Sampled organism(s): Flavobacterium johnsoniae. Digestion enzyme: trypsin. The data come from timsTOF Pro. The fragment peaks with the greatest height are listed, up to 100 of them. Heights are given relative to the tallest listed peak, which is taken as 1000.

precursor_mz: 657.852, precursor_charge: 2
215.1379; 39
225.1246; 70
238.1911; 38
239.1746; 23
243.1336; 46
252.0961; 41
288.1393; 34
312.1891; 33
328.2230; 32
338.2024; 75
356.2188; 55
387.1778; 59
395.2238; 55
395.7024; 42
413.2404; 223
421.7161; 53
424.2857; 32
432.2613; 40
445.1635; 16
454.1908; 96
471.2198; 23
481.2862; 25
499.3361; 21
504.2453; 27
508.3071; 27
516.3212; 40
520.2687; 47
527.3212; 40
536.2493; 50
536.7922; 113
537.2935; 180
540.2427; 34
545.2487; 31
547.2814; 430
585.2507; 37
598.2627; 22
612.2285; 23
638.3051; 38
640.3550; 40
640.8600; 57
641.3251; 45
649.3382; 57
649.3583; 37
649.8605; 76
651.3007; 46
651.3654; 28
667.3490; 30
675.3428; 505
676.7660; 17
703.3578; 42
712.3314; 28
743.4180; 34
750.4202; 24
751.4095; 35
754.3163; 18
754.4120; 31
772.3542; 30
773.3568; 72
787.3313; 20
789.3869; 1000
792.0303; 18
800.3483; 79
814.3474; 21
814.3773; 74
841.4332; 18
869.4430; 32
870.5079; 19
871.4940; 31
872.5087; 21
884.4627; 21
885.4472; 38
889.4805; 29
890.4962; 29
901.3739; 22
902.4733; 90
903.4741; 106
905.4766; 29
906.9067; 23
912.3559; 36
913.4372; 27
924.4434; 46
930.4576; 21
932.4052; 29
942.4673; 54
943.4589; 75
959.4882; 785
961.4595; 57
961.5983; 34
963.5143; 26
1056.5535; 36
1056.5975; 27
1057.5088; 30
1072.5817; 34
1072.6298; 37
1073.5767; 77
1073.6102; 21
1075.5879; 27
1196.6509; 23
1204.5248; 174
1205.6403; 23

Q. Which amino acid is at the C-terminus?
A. Arginine, R.

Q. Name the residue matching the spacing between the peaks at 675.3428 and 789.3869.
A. A difference of 114.0441 is observed; it matches asparagine (N), residue mass 114.0429.

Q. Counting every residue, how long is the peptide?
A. Length: 12 residues.

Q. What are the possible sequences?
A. ELIGINQDLSGR - confident

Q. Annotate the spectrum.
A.
m/z 432.2613: y4
m/z 547.2814: y5
m/z 675.3428: y6
m/z 789.3869: y7
m/z 902.4733: y8
m/z 959.4882: y9
m/z 1072.5817: y10
m/z 536.7922: y10++
m/z 243.1336: b2
m/z 356.2188: b3
m/z 413.2404: b4
m/z 640.3550: b6
m/z 772.3542: y7-NH3
m/z 884.4627: y8-H2O
m/z 885.4472: y8-NH3
m/z 942.4673: y9-NH3
m/z 225.1246: b2-H2O
m/z 338.2024: b3-H2O
m/z 395.2238: b4-H2O
m/z 508.3071: b5-H2O
m/z 750.4202: b7-H2O
m/z 751.4095: b7-NH3
m/z 215.1379: a2
m/z 328.2230: a3
m/z 649.3382: parent-NH3++
m/z 471.2198: int(INQD)

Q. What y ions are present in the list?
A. y4, y5, y6, y7, y8, y9 and y10.